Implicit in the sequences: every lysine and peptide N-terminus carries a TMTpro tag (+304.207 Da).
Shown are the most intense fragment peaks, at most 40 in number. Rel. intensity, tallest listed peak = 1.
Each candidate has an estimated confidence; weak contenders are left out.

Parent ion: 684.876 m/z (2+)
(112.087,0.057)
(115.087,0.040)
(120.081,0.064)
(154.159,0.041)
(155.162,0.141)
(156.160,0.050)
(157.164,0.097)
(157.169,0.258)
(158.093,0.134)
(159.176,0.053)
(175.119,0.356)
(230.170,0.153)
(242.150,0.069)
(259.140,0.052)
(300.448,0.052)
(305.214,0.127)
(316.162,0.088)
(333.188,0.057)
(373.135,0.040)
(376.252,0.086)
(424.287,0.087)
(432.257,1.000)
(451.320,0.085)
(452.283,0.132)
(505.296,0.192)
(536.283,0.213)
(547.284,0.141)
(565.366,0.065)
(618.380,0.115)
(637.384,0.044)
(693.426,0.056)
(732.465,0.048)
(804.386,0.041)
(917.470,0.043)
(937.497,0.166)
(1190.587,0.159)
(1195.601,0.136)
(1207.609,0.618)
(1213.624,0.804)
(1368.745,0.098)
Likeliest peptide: FLQEDVGTR (near certain)
Elemental formula: C54[13C]7H98N14[15N]2O19
Calculated monoisotopic mass: 1367.7370 Da
Intensity explained: 45%
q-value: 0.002
Protein match: Obscurin (OBSCN, Q5VST9)
Location: 844-852
Order taken from the database: G7-T8
Peaks accounted for: 112.087 -> imm R-NH3, 120.081 -> imm F, 158.093 -> y1-NH3, 175.119 -> y1, 259.140 -> y2-NH3, 305.214 -> intact tag, 316.162 -> y3-NH3, 333.188 -> y3, 373.135 -> internal QED, 424.287 -> a1, 432.257 -> y4, 452.283 -> b1, 547.284 -> y5, 565.366 -> b2, 693.426 -> b3, 804.386 -> y7, 917.470 -> y8, 937.497 -> b5, 1368.745 -> parent

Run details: The sample was sourced from Homo sapiens. Protease for the digest: trypsin. Run on Q Exactive HF-X. The software merged each recognised isotope cluster into one peak at charge 1.